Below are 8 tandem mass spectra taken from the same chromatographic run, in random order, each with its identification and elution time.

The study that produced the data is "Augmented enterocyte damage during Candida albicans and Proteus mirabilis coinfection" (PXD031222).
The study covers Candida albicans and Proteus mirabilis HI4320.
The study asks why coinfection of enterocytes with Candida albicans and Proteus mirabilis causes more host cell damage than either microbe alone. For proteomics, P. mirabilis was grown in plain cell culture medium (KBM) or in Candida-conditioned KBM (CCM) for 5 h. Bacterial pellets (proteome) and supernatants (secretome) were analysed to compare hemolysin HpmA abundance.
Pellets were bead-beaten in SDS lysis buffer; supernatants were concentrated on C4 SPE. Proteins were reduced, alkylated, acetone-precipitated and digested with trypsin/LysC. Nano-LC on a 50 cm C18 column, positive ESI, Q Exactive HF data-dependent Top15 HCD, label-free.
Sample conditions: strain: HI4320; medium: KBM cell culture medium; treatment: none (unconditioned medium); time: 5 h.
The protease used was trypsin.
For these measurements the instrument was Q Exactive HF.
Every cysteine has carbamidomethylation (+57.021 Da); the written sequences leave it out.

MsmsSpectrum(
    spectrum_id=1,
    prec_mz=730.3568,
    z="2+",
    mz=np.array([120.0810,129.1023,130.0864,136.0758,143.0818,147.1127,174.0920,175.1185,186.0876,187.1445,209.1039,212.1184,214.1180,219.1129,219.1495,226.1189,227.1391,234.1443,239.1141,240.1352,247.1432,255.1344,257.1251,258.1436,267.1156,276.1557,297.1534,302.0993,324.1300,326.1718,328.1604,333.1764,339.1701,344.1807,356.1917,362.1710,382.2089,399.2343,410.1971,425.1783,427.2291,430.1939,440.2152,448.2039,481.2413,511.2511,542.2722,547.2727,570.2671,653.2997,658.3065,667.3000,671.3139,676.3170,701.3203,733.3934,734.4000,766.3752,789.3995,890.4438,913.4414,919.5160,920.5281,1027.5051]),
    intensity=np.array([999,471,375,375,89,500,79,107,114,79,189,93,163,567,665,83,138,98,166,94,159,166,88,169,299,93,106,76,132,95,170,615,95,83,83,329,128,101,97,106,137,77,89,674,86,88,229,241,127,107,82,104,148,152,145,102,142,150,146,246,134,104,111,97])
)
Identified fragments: 120.0810 is immonium F, 129.1023 is y1-H2O, 130.0864 is y1-NH3, 147.1127 is y1, 209.1039 is AH internal, 219.1495 is a2, 239.1141 is HT internal, 247.1432 is b2, 258.1436 is y2-H2O, 276.1557 is y2, 302.0993 is N[Deamidated]GE internal, 324.1300 is DAH internal, 326.1718 is TIE-H2O internal, 333.1764 is y3, 344.1807 is TIE internal, 362.1710 is b3, 425.1783 is DAHT internal, 430.1939 is y4-H2O, 448.2039 is y4, 481.2413 is HTIE internal, 542.2722 is a5, 547.2727 is y5, 570.2671 is b5, 653.2997 is b6-H2O, 658.3065 is y6-H2O, 671.3139 is b6, 676.3170 is y6, 789.3995 is y7, 890.4438 is y8, 913.4414 is b8, 1027.5051 is y9
Candidate: FVDAHTIEVN[Deamidated]GEK (0.99)
Eluted at 39.5 min

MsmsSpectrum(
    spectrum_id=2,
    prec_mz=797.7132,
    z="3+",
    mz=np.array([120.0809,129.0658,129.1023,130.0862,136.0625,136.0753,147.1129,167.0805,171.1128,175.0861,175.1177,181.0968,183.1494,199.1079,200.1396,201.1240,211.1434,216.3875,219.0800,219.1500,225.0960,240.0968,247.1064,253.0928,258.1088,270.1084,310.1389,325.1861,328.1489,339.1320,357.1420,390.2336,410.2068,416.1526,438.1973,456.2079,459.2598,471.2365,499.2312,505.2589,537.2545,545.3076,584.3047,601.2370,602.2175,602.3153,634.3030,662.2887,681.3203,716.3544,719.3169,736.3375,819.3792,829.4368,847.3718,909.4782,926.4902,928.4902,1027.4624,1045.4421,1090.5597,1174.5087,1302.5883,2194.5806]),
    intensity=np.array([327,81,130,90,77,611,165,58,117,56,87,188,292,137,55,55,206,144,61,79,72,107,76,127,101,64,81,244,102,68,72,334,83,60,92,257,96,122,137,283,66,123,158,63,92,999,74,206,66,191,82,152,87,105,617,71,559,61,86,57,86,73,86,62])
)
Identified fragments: 120.0809 is immonium F, 129.1023 is y1-H2O, 130.0862 is y1-NH3, 136.0753 is immonium Y, 147.1129 is y1, 171.1128 is PT-CO internal, 181.0968 is PT-H2O internal, 183.1494 is PL-CO internal, 199.1079 is PT internal, 211.1434 is PL internal, 219.1500 is a2, 225.0960 is DH-CO internal, 240.0968 is EQ-H2O internal, 253.0928 is DH internal, 258.1088 is EQ internal, 270.1084 is PN[Deamidated]G internal, 310.1389 is PTE-H2O internal, 325.1861 is PLN internal, 328.1489 is PTE internal, 357.1420 is PN[Deamidated]GS internal, 390.2336 is y4, 416.1526 is DHY internal, 456.2079 is QPTE internal, 471.2365 is a4, 499.2312 is b4, 505.2589 is y5, 584.3047 is y6-H2O, 602.3153 is y6, 662.2887 is b5, 716.3544 is y7, 719.3169 is b6, 819.3792 is a7, 829.4368 is y8, 847.3718 is b7, 909.4782 is y9-NH3, 926.4902 is y9, 1027.4624 is b9-H2O, 1174.5087 is b10, 1302.5883 is b11
Candidate: FVDHYGQPTEQYPLNPN[Deamidated]GSVK (0.99)
Eluted at 71.7 min

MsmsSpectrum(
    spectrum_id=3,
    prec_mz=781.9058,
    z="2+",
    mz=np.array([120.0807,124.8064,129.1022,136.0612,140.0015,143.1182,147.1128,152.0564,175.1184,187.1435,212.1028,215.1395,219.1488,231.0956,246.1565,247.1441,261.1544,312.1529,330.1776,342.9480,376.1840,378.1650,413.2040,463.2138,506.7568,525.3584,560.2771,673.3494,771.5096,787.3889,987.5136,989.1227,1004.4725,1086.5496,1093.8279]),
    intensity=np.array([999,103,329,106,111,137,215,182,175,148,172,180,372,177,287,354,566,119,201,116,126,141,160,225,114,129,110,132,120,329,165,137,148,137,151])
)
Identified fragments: 120.0807 is immonium F, 129.1022 is y1-H2O, 147.1128 is y1, 212.1028 is GGP internal, 219.1488 is a2, 231.0956 is TE internal, 247.1441 is b2, 261.1544 is y2, 330.1776 is b3-H2O, 376.1840 is y3, 378.1650 is FTE internal, 413.2040 is PLSN[Deamidated] internal, 463.2138 is y4, 673.3494 is y6, 787.3889 is y8, 987.5136 is b10
Candidate: VFTEVTVGGPLSN[Deamidated]NK (0.90); alternatively VFTEVTVGGPLSNN[Deamidated]K (0.10)
Too few site-determining ions to place the modification firmly.
Eluted at 83.2 min

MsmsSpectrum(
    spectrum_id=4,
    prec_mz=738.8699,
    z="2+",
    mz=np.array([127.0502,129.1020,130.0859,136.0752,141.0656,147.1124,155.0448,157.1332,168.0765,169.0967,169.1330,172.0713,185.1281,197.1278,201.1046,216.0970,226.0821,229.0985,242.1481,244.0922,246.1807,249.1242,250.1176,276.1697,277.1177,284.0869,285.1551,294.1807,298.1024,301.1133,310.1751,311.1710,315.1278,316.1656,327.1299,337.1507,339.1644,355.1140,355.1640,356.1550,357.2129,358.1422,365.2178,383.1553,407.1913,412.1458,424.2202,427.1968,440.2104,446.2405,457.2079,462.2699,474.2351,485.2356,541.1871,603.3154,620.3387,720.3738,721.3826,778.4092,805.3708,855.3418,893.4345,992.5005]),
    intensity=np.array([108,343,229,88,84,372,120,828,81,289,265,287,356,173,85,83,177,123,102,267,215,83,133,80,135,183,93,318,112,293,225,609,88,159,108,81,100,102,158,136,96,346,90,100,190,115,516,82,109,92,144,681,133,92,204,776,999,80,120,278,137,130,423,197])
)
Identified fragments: 129.1020 is y1-H2O, 130.0859 is y1-NH3, 136.0752 is immonium Y, 147.1124 is y1, 157.1332 is a2, 169.1330 is PV-CO internal, 172.0713 is GN internal, 185.1281 is b2, 197.1278 is PV internal, 216.0970 is NE-CO internal, 226.0821 is NE-H2O internal, 242.1481 is b3, 244.0922 is NE internal, 285.1551 is LGN internal, 301.1133 is GNE internal, 310.1751 is y2, 311.1710 is PVN internal, 339.1644 is b4-NH3, 407.1913 is y3-NH3, 424.2202 is y3, 474.2351 is PVNY internal, 485.2356 is b5, 603.3154 is y5-NH3, 620.3387 is y5, 721.3826 is y6, 778.4092 is y7, 893.4345 is y8, 992.5005 is y9
Candidate: ALGNEVN[Deamidated]GTPVNYK (0.99)
Eluted at 46.3 min

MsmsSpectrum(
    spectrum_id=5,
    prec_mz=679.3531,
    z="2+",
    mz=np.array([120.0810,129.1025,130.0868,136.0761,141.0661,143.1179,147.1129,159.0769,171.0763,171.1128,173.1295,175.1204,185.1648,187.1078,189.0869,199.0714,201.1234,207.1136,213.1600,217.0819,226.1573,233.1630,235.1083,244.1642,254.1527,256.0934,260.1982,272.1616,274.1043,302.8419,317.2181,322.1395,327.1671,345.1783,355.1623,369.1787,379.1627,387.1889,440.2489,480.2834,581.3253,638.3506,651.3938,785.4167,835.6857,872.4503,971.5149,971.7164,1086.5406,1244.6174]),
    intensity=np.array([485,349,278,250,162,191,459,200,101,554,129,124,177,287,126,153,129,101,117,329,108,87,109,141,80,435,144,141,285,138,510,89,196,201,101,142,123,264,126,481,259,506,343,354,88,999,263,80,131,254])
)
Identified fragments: 120.0810 is immonium F, 129.1025 is y1-H2O, 130.0868 is y1-NH3, 136.0761 is immonium Y, 141.0661 is GT-H2O internal, 143.1179 is a2, 147.1129 is y1, 159.0769 is GT internal, 171.1128 is b2, 187.1078 is VS internal, 189.0869 is TD-CO internal, 199.0714 is TD-H2O internal, 207.1136 is SF-CO internal, 217.0819 is TD internal, 235.1083 is SF internal, 244.1642 is a3, 254.1527 is b3-H2O, 256.0934 is GTD-H2O internal, 260.1982 is y2, 272.1616 is b3, 274.1043 is GTD internal, 317.2181 is y3, 322.1395 is GTY internal, 369.1787 is b4-H2O, 379.1627 is GTYG internal, 387.1889 is b4, 480.2834 is y4, 581.3253 is y5, 638.3506 is y6, 785.4167 is y7, 872.4503 is y8, 971.5149 is y9, 1086.5406 is y10, 1244.6174 is y12
Candidate: IGTDVSFGTYGLK (0.99)
Eluted at 99.8 min

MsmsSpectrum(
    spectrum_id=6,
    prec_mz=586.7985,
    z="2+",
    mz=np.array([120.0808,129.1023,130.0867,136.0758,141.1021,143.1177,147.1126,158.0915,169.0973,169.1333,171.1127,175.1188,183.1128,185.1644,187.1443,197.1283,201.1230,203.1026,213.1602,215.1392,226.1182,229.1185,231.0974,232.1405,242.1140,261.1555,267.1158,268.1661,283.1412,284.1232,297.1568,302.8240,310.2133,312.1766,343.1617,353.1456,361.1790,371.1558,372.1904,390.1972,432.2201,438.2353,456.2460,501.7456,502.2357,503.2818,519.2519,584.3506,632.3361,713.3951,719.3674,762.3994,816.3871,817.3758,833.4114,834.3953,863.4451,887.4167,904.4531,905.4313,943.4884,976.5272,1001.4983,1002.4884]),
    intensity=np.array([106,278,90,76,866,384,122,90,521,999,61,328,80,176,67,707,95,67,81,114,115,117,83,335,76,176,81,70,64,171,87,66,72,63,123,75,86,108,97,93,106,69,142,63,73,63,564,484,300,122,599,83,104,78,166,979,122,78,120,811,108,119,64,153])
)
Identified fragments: 143.1177 is a2, 158.0915 is y1-NH3, 171.1127 is b2, 175.1188 is y1, 232.1405 is y2, 268.1661 is b3, 284.1232 is PAN[Deamidated] internal, 361.1790 is y3, 371.1558 is PAN[Deamidated]S internal, 432.2201 is y4, 501.7456 is y10^2, 519.2519 is y5, 632.3361 is y6, 719.3674 is y7, 816.3871 is y8-H2O, 817.3758 is y8-NH3, 834.3953 is y8, 887.4167 is y9-H2O, 905.4313 is y9, 1002.4884 is y10
Candidate: GIPAN[Deamidated]SISAEGR (0.98)
Eluted at 33.1 min

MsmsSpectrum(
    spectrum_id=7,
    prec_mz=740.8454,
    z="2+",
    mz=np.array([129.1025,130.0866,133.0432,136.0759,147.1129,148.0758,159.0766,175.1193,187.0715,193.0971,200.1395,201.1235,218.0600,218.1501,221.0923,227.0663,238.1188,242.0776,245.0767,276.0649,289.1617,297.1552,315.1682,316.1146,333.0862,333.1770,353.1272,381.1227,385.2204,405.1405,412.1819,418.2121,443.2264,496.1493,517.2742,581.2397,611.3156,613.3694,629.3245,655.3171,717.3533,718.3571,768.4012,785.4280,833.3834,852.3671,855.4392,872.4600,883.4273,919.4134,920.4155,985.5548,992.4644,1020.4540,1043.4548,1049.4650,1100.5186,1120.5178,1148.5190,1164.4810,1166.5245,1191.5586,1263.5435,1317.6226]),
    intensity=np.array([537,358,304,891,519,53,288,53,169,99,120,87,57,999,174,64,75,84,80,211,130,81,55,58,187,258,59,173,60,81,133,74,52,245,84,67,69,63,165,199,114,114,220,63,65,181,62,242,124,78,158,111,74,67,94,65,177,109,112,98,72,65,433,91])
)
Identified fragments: 129.1025 is y1-H2O, 130.0866 is y1-NH3, 133.0432 is immonium C(cam), 136.0759 is immonium Y, 147.1129 is y1, 159.0766 is N[Deamidated]A-CO internal, 187.0715 is N[Deamidated]A internal, 193.0971 is a2, 200.1395 is y2-H2O, 201.1235 is y2-NH3, 218.0600 is GC internal, 218.1501 is y2, 221.0923 is b2, 276.0649 is CD internal, 297.1552 is PAQ internal, 315.1682 is y6^2, 333.0862 is GCD internal, 333.1770 is y3, 353.1272 is a3, 381.1227 is b3, 412.1819 is PAQN[Deamidated] internal, 443.2264 is y4-H2O, 496.1493 is b4, 629.3245 is y6, 768.4012 is y7-NH3, 785.4280 is y7, 852.3671 is b7, 855.4392 is y8-NH3, 872.4600 is y8, 992.4644 is a9, 1020.4540 is b9, 1120.5178 is a10, 1148.5190 is b10, 1263.5435 is b11, 1317.6226 is y12
Candidate: YGCDISRPAQN[Deamidated]AK (0.99)
Eluted at 20.7 min

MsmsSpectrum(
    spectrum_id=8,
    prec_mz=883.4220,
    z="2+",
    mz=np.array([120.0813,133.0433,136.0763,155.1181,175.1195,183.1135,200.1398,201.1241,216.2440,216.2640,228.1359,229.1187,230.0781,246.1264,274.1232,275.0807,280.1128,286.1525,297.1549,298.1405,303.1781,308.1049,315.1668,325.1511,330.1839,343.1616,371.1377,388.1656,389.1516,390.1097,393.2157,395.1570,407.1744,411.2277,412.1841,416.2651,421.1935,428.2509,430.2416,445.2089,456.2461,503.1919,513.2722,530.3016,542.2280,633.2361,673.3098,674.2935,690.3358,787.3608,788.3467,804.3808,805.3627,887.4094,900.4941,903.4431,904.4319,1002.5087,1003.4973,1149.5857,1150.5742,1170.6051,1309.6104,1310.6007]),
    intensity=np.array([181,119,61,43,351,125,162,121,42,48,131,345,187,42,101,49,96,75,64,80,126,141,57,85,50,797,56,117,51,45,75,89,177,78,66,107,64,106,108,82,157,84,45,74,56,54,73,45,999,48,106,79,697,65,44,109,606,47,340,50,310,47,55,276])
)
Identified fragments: 120.0813 is immonium F, 133.0433 is immonium C(cam), 175.1195 is y1, 200.1398 is NL-CO internal, 201.1241 is a2, 228.1359 is NL internal, 229.1187 is b2, 230.0781 is DN internal, 246.1264 is LC-CO internal, 274.1232 is LC internal, 275.0807 is CN internal, 280.1128 is CF-CO internal, 286.1525 is y2-NH3, 303.1781 is y2, 308.1049 is CF internal, 315.1668 is a3, 325.1511 is b3-H2O, 343.1616 is b3, 388.1656 is NLC internal, 390.1097 is N[Deamidated]CN internal, 407.1744 is CFV internal, 416.2651 is y3, 421.1935 is LCF internal, 428.2509 is a4, 456.2461 is b4, 503.1919 is DNLC internal, 530.3016 is y4, 673.3098 is y5-NH3, 690.3358 is y5, 805.3627 is y6, 887.4094 is y7-NH3, 904.4319 is y7, 1003.4973 is y8, 1150.5742 is y9, 1310.6007 is y10
Candidate: LDNLCFVVN[Deamidated]CNLQR (0.98)
Eluted at 132.3 min